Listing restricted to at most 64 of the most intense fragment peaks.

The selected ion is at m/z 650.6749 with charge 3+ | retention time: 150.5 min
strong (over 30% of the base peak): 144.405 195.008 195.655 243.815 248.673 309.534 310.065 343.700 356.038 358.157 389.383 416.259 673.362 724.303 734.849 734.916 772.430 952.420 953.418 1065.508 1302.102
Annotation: y3 = 416.26; y5 = 673.36; y6 = 772.43; b6 = 724.30; b8 = 952.42; b9 = 1065.51
Rank 1: [Acetyl]-MNVAHEVELLVQEIQR
Certainty: 0.90
PTMs: acetylation on the N-terminus
Theoretical neutral mass: 1949.0040 Da
Error: -0.6 ppm
Intensity explained: 38%
Backbone bonds with an ion: 6 of 15
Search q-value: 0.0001
From protein: Costars family protein ABRACL (ABRACL, A0A671VU70)
Protein positions: 1-16
Protein's organism: Sparus aurata
Precursor neutral mass: 1949.003 Da

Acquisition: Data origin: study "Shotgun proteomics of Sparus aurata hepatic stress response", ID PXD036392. The sample was prepared from Sparus aurata. Sample conditions: material: liver; trial: overcrowding; time: 54 days. The proteins were cleaved with trypsin. Acquisition instrument: Q Exactive.